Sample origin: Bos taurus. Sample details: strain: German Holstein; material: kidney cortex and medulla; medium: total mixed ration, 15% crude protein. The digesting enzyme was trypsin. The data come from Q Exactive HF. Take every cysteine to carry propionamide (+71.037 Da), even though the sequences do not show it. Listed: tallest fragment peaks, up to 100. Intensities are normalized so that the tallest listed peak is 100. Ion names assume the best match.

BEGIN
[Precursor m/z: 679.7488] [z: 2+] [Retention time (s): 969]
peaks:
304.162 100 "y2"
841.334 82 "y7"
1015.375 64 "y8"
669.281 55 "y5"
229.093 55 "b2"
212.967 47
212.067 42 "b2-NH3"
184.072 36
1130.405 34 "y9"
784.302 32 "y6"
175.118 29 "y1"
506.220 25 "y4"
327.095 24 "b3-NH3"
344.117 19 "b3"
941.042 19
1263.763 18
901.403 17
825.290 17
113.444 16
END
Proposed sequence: NNDCGDYSDER
Confidence: 0.99
Modified residues: only the fixed ones; Monoisotopic mass: 1357.4841 Da; Error: -0.8 ppm; Explained intensity: 77%; Cleavages seen: 8 of 10; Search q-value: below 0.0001; Source protein: Low-density lipoprotein receptor-related protein 2 (LRP2, F1N6H1); Location: 3011-3021; Organism: Bos taurus; Precursor neutral mass: 1357.483 Da; Residues whose order the peaks leave open: S8-D9